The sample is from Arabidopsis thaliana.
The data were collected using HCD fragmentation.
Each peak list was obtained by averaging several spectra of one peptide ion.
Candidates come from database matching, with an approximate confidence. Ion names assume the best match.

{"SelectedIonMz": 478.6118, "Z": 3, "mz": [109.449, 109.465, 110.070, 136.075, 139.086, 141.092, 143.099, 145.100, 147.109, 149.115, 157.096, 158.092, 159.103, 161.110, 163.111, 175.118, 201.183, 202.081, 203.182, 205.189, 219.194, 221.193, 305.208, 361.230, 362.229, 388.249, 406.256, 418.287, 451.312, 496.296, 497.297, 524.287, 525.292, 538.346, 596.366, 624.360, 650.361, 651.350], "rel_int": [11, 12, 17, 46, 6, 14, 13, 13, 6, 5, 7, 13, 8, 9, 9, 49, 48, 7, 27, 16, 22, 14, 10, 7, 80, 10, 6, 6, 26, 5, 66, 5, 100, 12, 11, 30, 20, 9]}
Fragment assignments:
y1+	451.312
y2+	538.346
b1+	362.229
b2+	525.292
b3+	624.360
a2+	497.297
a3+	596.366
SN internal	202.081
imm. Y	136.075
intact tag	305.208
Putative peptide: [iTRAQ8plex]-GYVASNSK[iTRAQ8plex], probability 0.99
Chemical formula: C49[13C]14H104N16[15N]2O19; Calculated monoisotopic mass: 1432.8136 Da; Stretches of unproven order: A4-N6